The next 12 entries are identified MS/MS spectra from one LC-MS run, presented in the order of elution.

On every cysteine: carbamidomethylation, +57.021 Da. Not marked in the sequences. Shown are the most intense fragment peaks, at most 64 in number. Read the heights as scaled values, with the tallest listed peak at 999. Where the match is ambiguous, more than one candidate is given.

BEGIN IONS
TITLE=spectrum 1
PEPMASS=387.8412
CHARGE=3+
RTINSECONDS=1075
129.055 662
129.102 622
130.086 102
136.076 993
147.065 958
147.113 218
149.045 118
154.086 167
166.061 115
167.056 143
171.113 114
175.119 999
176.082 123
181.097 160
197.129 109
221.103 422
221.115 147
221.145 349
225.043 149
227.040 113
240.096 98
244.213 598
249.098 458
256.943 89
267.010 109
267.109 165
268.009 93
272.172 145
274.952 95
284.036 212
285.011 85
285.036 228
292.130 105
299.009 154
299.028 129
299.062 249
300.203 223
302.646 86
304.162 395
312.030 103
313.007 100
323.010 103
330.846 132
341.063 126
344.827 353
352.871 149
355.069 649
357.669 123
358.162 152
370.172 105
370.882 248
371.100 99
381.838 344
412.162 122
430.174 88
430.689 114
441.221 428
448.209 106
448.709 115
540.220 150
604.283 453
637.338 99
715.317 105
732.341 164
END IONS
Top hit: EHYQYHER
Conf.: confident, 99%
Close rivals: none in contention
Formula: C51H68N16O16
Monoisotopic mass: 1160.4999 Da
Explained intensity: 39%
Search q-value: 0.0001
From protein: Enhancer binding protein 2 (EBP2), putative (EHI_056380, C4M6Y8)
Position in protein: 83-90
Order not fixed by the main ion series: none
Fragment matches:
175.119  y1
304.162  y2
441.221  y3
221.115  y3 2+
604.283  y4
302.646  y4 2+
732.341  y5
448.209  y6 2+
344.827  y7 3+
267.109  b2
430.174  b3
715.317  y5-NH3
357.669  y5-H2O 2+
358.162  y5-NH3 2+
249.098  b2-H2O
412.162  b3-H2O
540.220  b4-H2O
381.838  p-H2O 3+
136.076  immonium Y
448.709  y6 2+ 13C

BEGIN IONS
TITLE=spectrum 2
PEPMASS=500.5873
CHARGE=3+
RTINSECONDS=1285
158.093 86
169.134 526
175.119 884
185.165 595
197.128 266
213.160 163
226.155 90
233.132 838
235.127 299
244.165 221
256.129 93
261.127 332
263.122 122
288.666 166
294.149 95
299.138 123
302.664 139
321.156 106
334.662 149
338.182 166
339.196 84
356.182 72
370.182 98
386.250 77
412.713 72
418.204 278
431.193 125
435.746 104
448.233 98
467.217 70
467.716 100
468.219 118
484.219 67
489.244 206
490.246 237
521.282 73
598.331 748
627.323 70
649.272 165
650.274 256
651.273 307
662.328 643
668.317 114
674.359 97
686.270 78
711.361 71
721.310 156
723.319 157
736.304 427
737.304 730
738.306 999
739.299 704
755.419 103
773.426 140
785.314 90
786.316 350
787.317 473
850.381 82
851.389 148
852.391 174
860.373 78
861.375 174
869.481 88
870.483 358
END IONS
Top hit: IAHAQM[Oxidation]AVPDM[Oxidation]KR
Conf.: fairly confident, 90%
Close rivals: none in contention
Formula: C62H106N20O19S2
Monoisotopic mass: 1498.7385 Da
Explained intensity: 19%
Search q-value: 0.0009
Order not fixed by the main ion series: I1-Q5, P9-K12
Fragment matches:
175.119  y1
662.328  y5
521.282  b5
668.317  b6
334.662  b6 2+
370.182  b7 2+
158.093  y1-NH3
386.250  y3-CH4SO
598.331  y5-CH4SO

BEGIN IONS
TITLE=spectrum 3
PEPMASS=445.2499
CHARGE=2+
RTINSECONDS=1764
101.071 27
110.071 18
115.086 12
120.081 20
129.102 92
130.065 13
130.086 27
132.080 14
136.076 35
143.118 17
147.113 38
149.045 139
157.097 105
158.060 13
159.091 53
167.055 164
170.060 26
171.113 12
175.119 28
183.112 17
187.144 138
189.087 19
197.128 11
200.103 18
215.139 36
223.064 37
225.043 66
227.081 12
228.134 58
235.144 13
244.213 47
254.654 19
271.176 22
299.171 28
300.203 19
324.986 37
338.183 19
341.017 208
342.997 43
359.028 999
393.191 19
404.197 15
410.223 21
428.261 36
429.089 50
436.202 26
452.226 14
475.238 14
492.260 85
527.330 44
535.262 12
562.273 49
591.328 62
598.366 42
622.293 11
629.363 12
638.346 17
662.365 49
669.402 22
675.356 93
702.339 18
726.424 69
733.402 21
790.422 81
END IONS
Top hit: VGAAVVM[Oxidation]AR
Conf.: confident, 99%
Close rivals: none in contention
Formula: C37H68N12O11S
Monoisotopic mass: 888.4851 Da
Explained intensity: 24%
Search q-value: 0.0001
Order not fixed by the main ion series: M7-A8
Fragment matches:
175.119  y1
393.191  y3
492.260  y4
591.328  y5
662.365  y6
733.402  y7
790.422  y8
157.097  b2
228.134  b3
299.171  b4
428.261  y4-CH4SO
527.330  y5-CH4SO
598.366  y6-CH4SO
669.402  y7-CH4SO
726.424  y8-CH4SO
129.102  a2
271.176  a4

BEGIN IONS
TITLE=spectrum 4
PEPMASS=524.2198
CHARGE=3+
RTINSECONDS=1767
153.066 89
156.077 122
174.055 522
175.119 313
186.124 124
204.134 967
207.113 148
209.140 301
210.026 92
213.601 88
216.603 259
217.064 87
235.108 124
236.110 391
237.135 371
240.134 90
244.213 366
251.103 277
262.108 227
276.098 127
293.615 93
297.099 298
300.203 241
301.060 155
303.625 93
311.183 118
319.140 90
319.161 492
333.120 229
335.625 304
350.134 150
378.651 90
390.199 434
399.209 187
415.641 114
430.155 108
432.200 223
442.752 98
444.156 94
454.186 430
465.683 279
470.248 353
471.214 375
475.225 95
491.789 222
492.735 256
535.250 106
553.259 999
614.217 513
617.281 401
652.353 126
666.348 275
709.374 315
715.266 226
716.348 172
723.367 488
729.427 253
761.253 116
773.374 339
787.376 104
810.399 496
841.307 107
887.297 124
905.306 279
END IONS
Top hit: HVGCCM[Oxidation]SGIYADGK
Conf.: confident, 99%
Close rivals: none in contention
Formula: C63H99N19O22S3
Monoisotopic mass: 1569.6374 Da
Explained intensity: 45%
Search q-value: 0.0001
From protein: Proteasome subunit alpha type (EHI_153190, C4LSB1)
Position in protein: 72-85
Order not fixed by the main ion series: H1-V2, G3-C4, G13-K14
Fragment matches:
204.134  y2
319.161  y3
390.199  y4
553.259  y5
666.348  y6
723.367  y7
810.399  y8
237.135  b2
454.186  b4
614.217  b5
761.253  b6
905.306  b8
186.124  y2-H2O
535.250  y5-H2O
415.641  b7-H2O 2+
841.307  b8-CH4SO
887.297  b8-H2O
444.156  b8-H2O 2+
209.140  a2
207.113  int YA-CO
235.108  int YA
350.134  int YAD

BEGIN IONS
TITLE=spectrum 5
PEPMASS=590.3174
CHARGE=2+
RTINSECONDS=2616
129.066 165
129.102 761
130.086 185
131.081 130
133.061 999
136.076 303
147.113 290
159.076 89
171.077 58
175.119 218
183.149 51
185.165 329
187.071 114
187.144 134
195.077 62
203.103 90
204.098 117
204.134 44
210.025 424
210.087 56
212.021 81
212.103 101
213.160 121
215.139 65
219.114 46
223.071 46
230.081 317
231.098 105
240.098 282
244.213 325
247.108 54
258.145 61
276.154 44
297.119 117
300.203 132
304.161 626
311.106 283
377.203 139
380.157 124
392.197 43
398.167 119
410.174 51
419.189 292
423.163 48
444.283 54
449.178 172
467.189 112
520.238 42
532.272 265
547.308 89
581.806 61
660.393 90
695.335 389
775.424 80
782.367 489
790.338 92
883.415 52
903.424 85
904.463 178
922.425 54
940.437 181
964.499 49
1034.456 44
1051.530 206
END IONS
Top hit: KFEDIGITEK
Conf.: fairly confident, 90%
Close rivals: none in contention
Formula: C53H86N12O18
Monoisotopic mass: 1178.6183 Da
Explained intensity: 19%
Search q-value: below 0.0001
From protein: Uncharacterized protein (EHI_054670, C4M2I6)
Position in protein: 144-153
Order not fixed by the main ion series: F2-E3, G6-I7
Fragment matches:
147.113  y1
276.154  y2
377.203  y3
547.308  y5
660.393  y6
775.424  y7
1051.530  y9
520.238  b4
129.102  y1-H2O
130.086  y1-NH3
258.145  y2-H2O
581.806  p-NH3 2+

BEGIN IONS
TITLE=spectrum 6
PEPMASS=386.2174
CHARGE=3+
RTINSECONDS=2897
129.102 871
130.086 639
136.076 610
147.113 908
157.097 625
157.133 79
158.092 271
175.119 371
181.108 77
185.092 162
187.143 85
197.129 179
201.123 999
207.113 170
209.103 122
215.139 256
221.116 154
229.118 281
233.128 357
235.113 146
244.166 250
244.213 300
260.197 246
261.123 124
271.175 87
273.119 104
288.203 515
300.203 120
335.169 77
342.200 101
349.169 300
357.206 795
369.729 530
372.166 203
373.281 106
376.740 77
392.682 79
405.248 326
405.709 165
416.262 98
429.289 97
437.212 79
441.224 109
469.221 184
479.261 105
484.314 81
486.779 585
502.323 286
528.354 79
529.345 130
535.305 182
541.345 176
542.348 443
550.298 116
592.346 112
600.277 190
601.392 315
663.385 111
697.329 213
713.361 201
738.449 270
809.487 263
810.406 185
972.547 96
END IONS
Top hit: SPYAHVELLK
Conf.: confident, 99%
Close rivals: none in contention
Formula: C54H85N13O15
Monoisotopic mass: 1155.6288 Da
Explained intensity: 54%
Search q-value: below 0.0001
From protein: Coatomer subunit gamma (EHI_040700, A0A8U0WPW7)
Position in protein: 223-232
Order not fixed by the main ion series: none
Fragment matches:
147.113  y1
260.197  y2
373.281  y3
187.143  y3 2+
502.323  y4
601.392  y5
738.449  y6
369.729  y6 2+
809.487  y7
405.248  y7 2+
972.547  y8
486.779  y8 2+
535.305  y9 2+
357.206  y9 3+
185.092  b2
392.682  b7 2+
129.102  y1-H2O
130.086  y1-NH3
484.314  y4-H2O
157.097  a2
342.200  int VEL
372.166  int YAH
437.212  int AHVE
469.221  int PYAH
479.261  int HVEL
697.329  int PYAHVE
136.076  immonium Y

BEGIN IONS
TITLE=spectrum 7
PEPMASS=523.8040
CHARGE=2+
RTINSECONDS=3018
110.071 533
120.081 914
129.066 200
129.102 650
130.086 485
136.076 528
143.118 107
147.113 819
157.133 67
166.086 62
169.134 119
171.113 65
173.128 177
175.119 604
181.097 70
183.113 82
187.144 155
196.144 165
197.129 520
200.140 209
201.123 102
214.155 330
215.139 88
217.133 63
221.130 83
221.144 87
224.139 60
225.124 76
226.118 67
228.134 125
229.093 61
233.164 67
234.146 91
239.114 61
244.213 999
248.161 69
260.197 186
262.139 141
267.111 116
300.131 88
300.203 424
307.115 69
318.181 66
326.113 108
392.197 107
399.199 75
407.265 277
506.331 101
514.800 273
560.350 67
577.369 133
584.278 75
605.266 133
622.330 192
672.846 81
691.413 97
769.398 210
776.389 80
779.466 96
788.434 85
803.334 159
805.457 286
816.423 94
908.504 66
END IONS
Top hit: QINNAVFIK
Conf.: confident, 99%
Close rivals: none in contention
Formula: C48H79N13O13
Monoisotopic mass: 1045.5920 Da
Explained intensity: 43%
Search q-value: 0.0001
Order not fixed by the main ion series: Q1-I2
Fragment matches:
147.113  y1
260.197  y2
407.265  y3
506.331  y4
577.369  y5
691.413  y6
805.457  y7
129.102  y1-H2O
130.086  y1-NH3
560.350  y5-NH3
788.434  y7-NH3
224.139  b2-H2O
225.124  b2-NH3
622.330  b6-H2O
769.398  b7-H2O
214.155  a2
514.800  p-H2O 2+
300.131  int NNA
318.181  int AVF
399.199  int NNAV
120.081  immonium F

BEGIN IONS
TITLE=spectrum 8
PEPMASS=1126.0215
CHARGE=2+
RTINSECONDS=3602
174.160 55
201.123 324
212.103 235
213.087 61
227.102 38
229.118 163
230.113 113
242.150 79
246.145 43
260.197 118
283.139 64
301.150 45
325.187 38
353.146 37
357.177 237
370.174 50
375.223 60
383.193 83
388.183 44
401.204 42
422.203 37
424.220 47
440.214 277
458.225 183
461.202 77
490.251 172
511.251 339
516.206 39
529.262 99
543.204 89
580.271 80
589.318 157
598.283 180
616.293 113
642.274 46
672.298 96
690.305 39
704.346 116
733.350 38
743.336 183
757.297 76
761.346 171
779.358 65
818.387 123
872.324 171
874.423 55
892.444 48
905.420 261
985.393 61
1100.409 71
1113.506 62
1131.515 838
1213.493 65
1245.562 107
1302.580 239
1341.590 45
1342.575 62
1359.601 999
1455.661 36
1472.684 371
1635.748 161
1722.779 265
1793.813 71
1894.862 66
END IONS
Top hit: DIQTASYIGGNPESNDVDDLK
Conf.: confident, 99%
Close rivals: none in contention
Formula: C94H147N25O39
Monoisotopic mass: 2250.0288 Da
Explained intensity: 83%
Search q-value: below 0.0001
From protein: RNA helicase (EHI_036900, C4M9V7)
Position in protein: 135-155
Order not fixed by the main ion series: D1-I2, P12-E13, L20-K21
Fragment matches:
260.197  y2
375.223  y3
490.251  y4
589.318  y5
704.346  y6
818.387  y7
905.420  y8
1131.515  y10
1245.562  y11
1302.580  y12
1359.601  y13
1472.684  y14
1635.748  y15
1722.779  y16
1793.813  y17
1894.862  y18
229.118  b2
357.177  b3
458.225  b4
529.262  b5
616.293  b6
779.358  b7
892.444  b8
1113.506  y10-H2O
1341.590  y13-H2O
1342.575  y13-NH3
1455.661  y14-NH3
440.214  b4-H2O
511.251  b5-H2O
598.283  b6-H2O
761.346  b7-H2O
874.423  b8-H2O
201.123  a2
212.103  int NP
227.102  int PE
230.113  int QT
242.150  int IQ
283.139  int QTA-H2O
301.150  int QTA
388.183  int QTAS
543.204  int PESND
642.274  int PESNDV

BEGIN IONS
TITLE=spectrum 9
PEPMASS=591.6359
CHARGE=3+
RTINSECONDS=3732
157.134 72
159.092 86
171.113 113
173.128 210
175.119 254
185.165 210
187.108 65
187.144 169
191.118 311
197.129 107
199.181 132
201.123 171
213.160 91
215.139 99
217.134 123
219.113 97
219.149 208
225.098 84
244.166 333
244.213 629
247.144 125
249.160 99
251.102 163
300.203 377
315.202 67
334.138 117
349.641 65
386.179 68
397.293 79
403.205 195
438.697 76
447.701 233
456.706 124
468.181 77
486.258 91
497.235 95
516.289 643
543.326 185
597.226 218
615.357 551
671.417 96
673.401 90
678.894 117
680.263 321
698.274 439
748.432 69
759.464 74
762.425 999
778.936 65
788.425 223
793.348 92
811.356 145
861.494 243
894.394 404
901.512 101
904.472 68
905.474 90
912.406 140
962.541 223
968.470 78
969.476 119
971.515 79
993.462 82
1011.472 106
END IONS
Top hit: HSNEETITVFVINNR
Conf.: confident, 99%
Close rivals: none in contention
Formula: C76H121N23O26
Monoisotopic mass: 1771.8853 Da
Explained intensity: 62%
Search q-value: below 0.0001
From protein: Dipeptidyl-peptidase, putative (EHI_182720, C4LV53)
Position in protein: 323-337
Order not fixed by the main ion series: H1-S2, N3-E4
Fragment matches:
175.119  y1
403.205  y3
516.289  y4
615.357  y5
762.425  y6
861.494  y7
962.541  y8
225.098  b2
468.181  b4
597.226  b5
698.274  b6
349.641  b6 2+
811.356  b7
912.406  b8
456.706  b8 2+
1011.472  b9
386.179  y3-NH3
680.263  b6-H2O
793.348  b7-H2O
894.394  b8-H2O
447.701  b8-H2O 2+
993.462  b9-H2O
497.235  b9-H2O 2+
173.128  int TV-CO
185.165  int VI-CO
187.144  int TI-CO
197.129  int TI-H2O
201.123  int TV
213.160  int VI
215.139  int TI
219.149  int VF-CO
247.144  int VF

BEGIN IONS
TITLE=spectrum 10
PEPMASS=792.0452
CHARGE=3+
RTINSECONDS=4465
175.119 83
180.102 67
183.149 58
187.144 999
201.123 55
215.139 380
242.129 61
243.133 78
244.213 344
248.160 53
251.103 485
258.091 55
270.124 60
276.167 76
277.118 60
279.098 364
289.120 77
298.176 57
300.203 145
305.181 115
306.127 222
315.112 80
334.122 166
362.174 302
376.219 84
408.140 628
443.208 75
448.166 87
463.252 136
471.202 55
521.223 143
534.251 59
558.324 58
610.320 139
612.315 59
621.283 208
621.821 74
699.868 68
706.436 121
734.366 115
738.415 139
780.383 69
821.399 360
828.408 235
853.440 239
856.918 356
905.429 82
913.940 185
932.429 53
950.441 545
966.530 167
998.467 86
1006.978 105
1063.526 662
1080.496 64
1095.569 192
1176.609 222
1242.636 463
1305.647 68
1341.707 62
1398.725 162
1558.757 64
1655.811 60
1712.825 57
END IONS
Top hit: TIM[Oxidation]WNGPCGVFEIDKFSAGTK
Conf.: confident, 99%
Close rivals: none in contention
Formula: C106H160N26O32S2
Monoisotopic mass: 2373.1133 Da
Explained intensity: 53%
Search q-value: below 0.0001
From protein: Phosphoglycerate kinase (EHI_188180, C4M192)
Position in protein: 330-350
Order not fixed by the main ion series: T1-I2, T20-K21
Fragment matches:
248.160  y2
305.181  y3
376.219  y4
463.252  y5
610.320  y6
738.415  y7
853.440  y8
966.530  y9
1095.569  y10
1242.636  y11
621.821  y11 2+
1341.707  y12
1398.725  y13
699.868  y13 2+
1558.757  y14
1655.811  y15
828.408  y15 2+
1712.825  y16
856.918  y16 2+
913.940  y17 2+
1006.978  y18 2+
1080.496  y19 2+
215.139  b2
362.174  b3
180.102  y4-NH3 2+
905.429  y17-NH3 2+
998.467  y18-NH3 2+
298.176  b3-CH4SO
187.144  a2
243.133  int EI
258.091  int PC
277.118  int FE
306.127  int M[Oxidation]W-CO
315.112  int GPC
334.122  int M[Oxidation]W
448.166  int M[Oxidation]WN

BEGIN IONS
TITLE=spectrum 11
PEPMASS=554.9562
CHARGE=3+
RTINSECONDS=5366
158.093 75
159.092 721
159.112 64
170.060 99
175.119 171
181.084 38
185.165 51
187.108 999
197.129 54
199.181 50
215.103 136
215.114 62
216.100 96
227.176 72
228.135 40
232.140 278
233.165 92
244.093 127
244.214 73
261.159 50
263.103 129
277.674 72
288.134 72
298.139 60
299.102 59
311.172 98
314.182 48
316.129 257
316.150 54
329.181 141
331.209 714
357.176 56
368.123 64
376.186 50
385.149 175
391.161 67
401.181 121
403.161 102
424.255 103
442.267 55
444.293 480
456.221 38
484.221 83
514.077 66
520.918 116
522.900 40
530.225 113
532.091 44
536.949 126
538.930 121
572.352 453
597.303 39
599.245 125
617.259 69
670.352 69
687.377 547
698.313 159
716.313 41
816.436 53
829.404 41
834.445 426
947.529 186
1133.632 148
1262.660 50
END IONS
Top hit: DVWESVLFDQIVGR
Conf.: confident, 99%
Close rivals: none in contention
Formula: C76H115N19O23
Monoisotopic mass: 1661.8413 Da
Explained intensity: 80%
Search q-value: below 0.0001
From protein: Rho guanine nucleotide exchange factor, putative (EHI_005910, C4M2M6)
Position in protein: 448-461
Order not fixed by the main ion series: D1-V2
Fragment matches:
175.119  y1
232.140  y2
331.209  y3
444.293  y4
572.352  y5
687.377  y6
834.445  y7
947.529  y8
1133.632  y10
1262.660  y11
215.103  b2
401.181  b3
530.225  b4
617.259  b5
829.404  b7
158.093  y1-NH3
215.114  y2-NH3
314.182  y3-NH3
670.352  y6-NH3
816.436  y7-H2O
599.245  b5-H2O
698.313  b6-H2O
187.108  a2
233.165  int LF-CO
244.093  int DQ
261.159  int LF
263.103  int FD
288.134  int WE-CO
298.139  int ESV-H2O
316.129  int WE
316.150  int ESV
357.176  int DQI
376.186  int LFD
385.149  int WES-H2O
391.161  int FDQ
403.161  int WES
159.092  immonium W

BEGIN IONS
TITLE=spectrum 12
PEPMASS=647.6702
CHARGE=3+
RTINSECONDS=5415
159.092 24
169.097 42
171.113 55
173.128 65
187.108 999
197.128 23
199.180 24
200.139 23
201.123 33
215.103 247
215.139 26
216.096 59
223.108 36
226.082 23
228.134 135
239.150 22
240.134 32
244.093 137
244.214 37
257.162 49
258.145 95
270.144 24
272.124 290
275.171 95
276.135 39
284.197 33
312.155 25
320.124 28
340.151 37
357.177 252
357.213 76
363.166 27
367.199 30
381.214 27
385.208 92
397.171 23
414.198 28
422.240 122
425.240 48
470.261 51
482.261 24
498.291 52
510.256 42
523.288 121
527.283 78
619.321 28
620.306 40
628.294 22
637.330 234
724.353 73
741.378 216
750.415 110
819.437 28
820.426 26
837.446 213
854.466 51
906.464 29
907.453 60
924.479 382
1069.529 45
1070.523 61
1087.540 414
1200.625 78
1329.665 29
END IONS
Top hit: DVGILNEIYSSLNTFQK
Conf.: confident, 99%
Close rivals: none in contention
Formula: C87H137N21O29
Monoisotopic mass: 1939.9891 Da
Explained intensity: 89%
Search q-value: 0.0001
From protein: Vacular protein sorting 33A, putative (EHI_135210, C4M107)
Position in protein: 546-562
Order not fixed by the main ion series: D1-V2, Q16-K17
Fragment matches:
275.171  y2
422.240  y3
523.288  y4
637.330  y5
750.415  y6
837.446  y7
924.479  y8
1087.540  y9
1200.625  y10
1329.665  y11
215.103  b2
272.124  b3
385.208  b4
498.291  b5
741.378  b7
854.466  b8
257.162  y2-H2O
258.145  y2-NH3
619.321  y5-H2O
620.306  y5-NH3
819.437  y7-H2O
820.426  y7-NH3
906.464  y8-H2O
907.453  y8-NH3
1069.529  y9-H2O
1070.523  y9-NH3
367.199  b4-H2O
724.353  b7-NH3
187.108  a2
357.213  a4
171.113  int GI
173.128  int SL-CO
200.139  int LN-CO
201.123  int SL
216.096  int NT
226.082  int NE-H2O
228.134  int LN
244.093  int NE
276.135  int FQ
284.197  int GIL
357.177  int LNE
363.166  int NTF
470.261  int ILNE

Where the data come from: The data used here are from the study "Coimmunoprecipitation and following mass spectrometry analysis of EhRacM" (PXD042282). The biological material was derived from Entamoeba histolytica HM-1:IMSS. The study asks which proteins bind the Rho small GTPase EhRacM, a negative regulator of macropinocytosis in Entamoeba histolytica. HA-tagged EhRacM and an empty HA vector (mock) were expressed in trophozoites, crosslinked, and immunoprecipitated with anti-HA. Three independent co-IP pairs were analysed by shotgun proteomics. Sample conditions: strain: HM-1:IMSS; material: trophozoites; genotype: empty vector (pEhEx-HA mock); treatment: DSP crosslinking; medium: BIS medium; extract: anti-HA co-immunoprecipitation eluate. Digestion protease: trypsin. Note that the instrument was Orbitrap Fusion Lumos.